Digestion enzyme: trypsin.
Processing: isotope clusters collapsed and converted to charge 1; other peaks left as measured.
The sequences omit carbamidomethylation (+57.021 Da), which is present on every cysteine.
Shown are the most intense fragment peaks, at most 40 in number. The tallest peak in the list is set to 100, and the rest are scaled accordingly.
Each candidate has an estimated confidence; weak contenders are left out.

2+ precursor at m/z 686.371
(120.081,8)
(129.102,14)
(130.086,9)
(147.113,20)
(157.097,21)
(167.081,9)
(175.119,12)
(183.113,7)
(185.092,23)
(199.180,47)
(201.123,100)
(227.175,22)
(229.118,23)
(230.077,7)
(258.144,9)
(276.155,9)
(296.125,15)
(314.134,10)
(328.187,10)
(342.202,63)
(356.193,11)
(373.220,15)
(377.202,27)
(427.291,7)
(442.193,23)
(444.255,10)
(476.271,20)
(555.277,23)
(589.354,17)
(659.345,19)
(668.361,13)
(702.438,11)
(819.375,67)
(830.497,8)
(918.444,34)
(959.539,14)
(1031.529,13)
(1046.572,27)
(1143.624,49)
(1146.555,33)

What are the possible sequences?
DIPSEQIIVTEK (very high)

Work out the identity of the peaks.
| m/z | ion |
|---|---|
| 201.123 | a2 |
| 1143.624 | y10 |
| 377.202 | y3 |
| 1046.572 | y9 |
| 555.277 | internal PSEQI |
| 229.118 | b2 |
| 442.193 | internal PSEQ |
| 476.271 | y4 |
| 147.113 | y1 |
| 589.354 | y5 |
| 296.125 | internal PSE-H2O |
| 959.539 | y8 |
| 129.102 | y1-H2O |
| 668.361 | internal PSEQII |
| 702.438 | y6 |
| 314.134 | internal PSE |
| 130.086 | y1-NH3 |
| 258.144 | y2-H2O |
| 276.155 | y2 |
| 830.497 | y7 |
| 427.291 | internal IIVT |

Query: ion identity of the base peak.
At m/z 201.123 the ion is a2, which denotes the first 2 residues (DI), charge 1+, minus CO.

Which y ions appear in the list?
y1, y2, y3, y4, y5, y6, y7, y8, y9 and y10.